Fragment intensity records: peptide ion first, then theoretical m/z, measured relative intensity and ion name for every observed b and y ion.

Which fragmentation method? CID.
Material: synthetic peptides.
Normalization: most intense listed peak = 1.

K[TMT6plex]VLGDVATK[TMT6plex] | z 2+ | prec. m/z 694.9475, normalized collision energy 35
    647.43 Th / 1.000 (y4)
    742.47 Th / 0.840 (b5)
    548.36 Th / 0.320 (y3)
    376.28 Th / 0.270 (y1)
    932.56 Th / 0.270 (y7)
    819.48 Th / 0.250 (y6)
    477.32 Th / 0.220 (y2)
    457.33 Th / 0.180 (b2)
    570.42 Th / 0.170 (b3)
    912.57 Th / 0.160 (b7)
    1013.62 Th / 0.140 (b8)
    1031.63 Th / 0.120 (y8)
    841.53 Th / 0.110 (b6)
    627.44 Th / 0.090 (b4)
    762.46 Th / 0.070 (y5)
    421.27 Th / 0.060 (b6++)
    507.31 Th / 0.060 (b8++)
    456.79 Th / 0.040 (b7++)
    516.32 Th / 0.030 (y8++)
    410.24 Th / 0.020 (y6++)
    466.78 Th / 0.020 (y7++)
    314.22 Th / 0.010 (b4++)
    371.74 Th / 0.010 (b5++)

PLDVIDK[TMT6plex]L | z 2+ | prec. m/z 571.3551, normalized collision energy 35
    505.81 Th / 1.000 (b7++)
    604.39 Th / 0.450 (y3)
    717.47 Th / 0.430 (y4)
    425.24 Th / 0.310 (b4)
    538.32 Th / 0.240 (b5)
    326.17 Th / 0.220 (b3)
    931.57 Th / 0.220 (y6)
    489.36 Th / 0.200 (y2)
    522.83 Th / 0.170 (y7++)
    653.35 Th / 0.120 (b6)
    816.54 Th / 0.090 (y5)
    211.14 Th / 0.040 (b2)
    408.77 Th / 0.030 (y5++)
    466.29 Th / 0.020 (y6++)
    1044.65 Th / 0.010 (y7)

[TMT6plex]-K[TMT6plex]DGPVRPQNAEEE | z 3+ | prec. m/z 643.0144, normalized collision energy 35
    351.73 Th / 1.000 (b2++)
    825.97 Th / 0.633 (b11++)
    890.49 Th / 0.316 (b12++)
    1225.58 Th / 0.253 (y11)
    761.45 Th / 0.190 (b10++)
    584.78 Th / 0.177 (y10++)
    702.46 Th / 0.127 (b2)
    556.35 Th / 0.114 (b6++)
    725.93 Th / 0.101 (b9++)
    478.30 Th / 0.076 (b5++)
    380.24 Th / 0.051 (b3++)
    668.91 Th / 0.051 (b8++)
    816.34 Th / 0.051 (y7)
    294.22 Th / 0.038 (b1++)
    536.26 Th / 0.038 (y9++)
    1208.75 Th / 0.038 (b7)
    604.88 Th / 0.025 (b7++)
    1168.56 Th / 0.025 (y10)
    428.77 Th / 0.013 (b4++)
    587.43 Th / 0.013 (b1)
    613.29 Th / 0.013 (y11++)
    955.60 Th / 0.013 (b5)
    972.44 Th / 0.013 (y8)

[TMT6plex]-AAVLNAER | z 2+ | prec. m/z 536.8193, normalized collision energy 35
    898.52 Th / 1.000 (b7)
    471.31 Th / 0.950 (b3)
    698.44 Th / 0.600 (b5)
    584.40 Th / 0.560 (b4)
    772.43 Th / 0.530 (y7)
    769.48 Th / 0.480 (b6)
    175.12 Th / 0.460 (y1)
    372.24 Th / 0.410 (b2)
    301.21 Th / 0.330 (b1)
    602.33 Th / 0.280 (y5)
    701.39 Th / 0.260 (y6)
    489.24 Th / 0.160 (y4)
    375.20 Th / 0.060 (y3)
    304.16 Th / 0.030 (y2)
    386.72 Th / 0.030 (y7++)
    351.20 Th / 0.010 (y6++)

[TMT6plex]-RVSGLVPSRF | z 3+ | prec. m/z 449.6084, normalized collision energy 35
    506.27 Th / 1.000 (y4)
    421.28 Th / 0.815 (b6++)
    513.32 Th / 0.333 (b8++)
    359.72 Th / 0.148 (y6++)
    742.48 Th / 0.148 (b5)
    605.34 Th / 0.111 (y5)
    841.55 Th / 0.111 (b6)
    193.64 Th / 0.074 (b1++)
    386.27 Th / 0.074 (b1)
    409.22 Th / 0.074 (y3)
    469.80 Th / 0.074 (b7++)
    286.69 Th / 0.037 (b3++)
    718.42 Th / 0.037 (y6)

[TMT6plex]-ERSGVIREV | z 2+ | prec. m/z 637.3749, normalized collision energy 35
    578.84 Th / 1.000 (b8++)
    514.31 Th / 0.684 (b7++)
    458.27 Th / 0.263 (y8++)
    759.44 Th / 0.132 (y7)
    359.21 Th / 0.105 (b1)
    515.31 Th / 0.105 (b2)
    615.38 Th / 0.079 (y5)
    915.54 Th / 0.079 (y8)
    672.40 Th / 0.053 (y6)
    871.52 Th / 0.053 (b6)
    436.26 Th / 0.026 (b6++)
    516.31 Th / 0.026 (y4)

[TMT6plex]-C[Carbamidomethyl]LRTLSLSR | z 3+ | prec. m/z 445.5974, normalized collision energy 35
    580.84 Th / 1.000 (b8++)
    537.32 Th / 0.515 (b7++)
    330.20 Th / 0.485 (b3++)
    462.27 Th / 0.471 (y4)
    676.40 Th / 0.279 (y6)
    480.78 Th / 0.235 (b6++)
    575.35 Th / 0.221 (y5)
    175.12 Th / 0.206 (y1)
    375.24 Th / 0.147 (y3)
    390.20 Th / 0.132 (b1)
    503.28 Th / 0.132 (b2)
    473.30 Th / 0.118 (y8++)
    437.26 Th / 0.088 (b5++)
    659.39 Th / 0.088 (b3)
    262.15 Th / 0.074 (y2)
    380.72 Th / 0.074 (b4++)
    416.75 Th / 0.059 (y7++)
    131.58 Th / 0.015 (y2++)

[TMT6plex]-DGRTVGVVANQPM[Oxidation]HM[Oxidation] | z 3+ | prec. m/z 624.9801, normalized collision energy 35
    663.87 Th / 1.000 (b11++)
    785.91 Th / 0.692 (b13++)
    599.84 Th / 0.231 (b10++)
    607.79 Th / 0.231 (y11++)
    507.30 Th / 0.154 (b8++)
    542.82 Th / 0.154 (b9++)
    547.20 Th / 0.154 (y4)
    303.11 Th / 0.077 (y2)
    712.40 Th / 0.077 (b12++)
    854.44 Th / 0.077 (b14++)

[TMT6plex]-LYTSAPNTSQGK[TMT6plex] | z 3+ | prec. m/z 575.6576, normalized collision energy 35
    480.77 Th / 1.000 (y7++)
    765.43 Th / 0.460 (b5)
    433.30 Th / 0.250 (y2)
    561.36 Th / 0.220 (y3)
    648.39 Th / 0.160 (y4)
    559.80 Th / 0.110 (y9++)
    960.53 Th / 0.110 (y7)
    516.29 Th / 0.090 (y8++)
    376.28 Th / 0.080 (y1)
    506.32 Th / 0.050 (b2)
    749.44 Th / 0.050 (y5)
    432.24 Th / 0.040 (y6++)
    610.33 Th / 0.040 (y10++)
    694.40 Th / 0.040 (b4)
    607.37 Th / 0.030 (b3)
    375.22 Th / 0.020 (y5++)
    863.48 Th / 0.020 (y6)
    976.53 Th / 0.020 (b7)
    281.18 Th / 0.010 (y3++)
    324.70 Th / 0.010 (y4++)
    343.25 Th / 0.010 (b1)

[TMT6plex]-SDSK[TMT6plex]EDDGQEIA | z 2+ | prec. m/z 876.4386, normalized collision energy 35
    775.37 Th / 1.000 (b10++)
    618.31 Th / 0.810 (b7++)
    831.91 Th / 0.600 (b11++)
    560.80 Th / 0.380 (b6++)
    710.85 Th / 0.190 (b9++)
    1320.65 Th / 0.170 (y10)
    432.23 Th / 0.160 (b2)
    1120.59 Th / 0.080 (b6)
    1235.62 Th / 0.060 (b7)
    646.82 Th / 0.030 (b8++)
    1005.56 Th / 0.020 (b5)
    1435.68 Th / 0.020 (y11)
    317.20 Th / 0.010 (b1)
    1233.62 Th / 0.010 (y9)
    1292.64 Th / 0.010 (b8)

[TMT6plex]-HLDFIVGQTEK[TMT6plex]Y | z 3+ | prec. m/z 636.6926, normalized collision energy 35
    570.32 Th / 1.000 (b8++)
    477.78 Th / 0.408 (b6++)
    620.85 Th / 0.382 (b9++)
    954.56 Th / 0.355 (b6)
    668.38 Th / 0.329 (y3)
    428.25 Th / 0.276 (b5++)
    539.34 Th / 0.224 (y2)
    685.37 Th / 0.211 (b10++)
    769.43 Th / 0.211 (y4)
    855.49 Th / 0.197 (b5)
    506.29 Th / 0.184 (b7++)
    527.29 Th / 0.079 (y7++)
    1011.58 Th / 0.079 (b7)
    371.71 Th / 0.066 (b4++)
    742.41 Th / 0.066 (b4)
    449.25 Th / 0.039 (y5++)
    897.49 Th / 0.039 (y5)
    385.22 Th / 0.026 (y4++)
    595.34 Th / 0.026 (b3)
    864.00 Th / 0.026 (b11++)
    1053.58 Th / 0.026 (y7)
    1139.64 Th / 0.013 (b8)

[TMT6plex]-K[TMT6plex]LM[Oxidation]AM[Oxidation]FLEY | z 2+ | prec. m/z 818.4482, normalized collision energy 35
    727.91 Th / 1.000 (b8++)
    663.39 Th / 0.786 (b7++)
    606.85 Th / 0.214 (b6++)
    533.31 Th / 0.071 (b5++)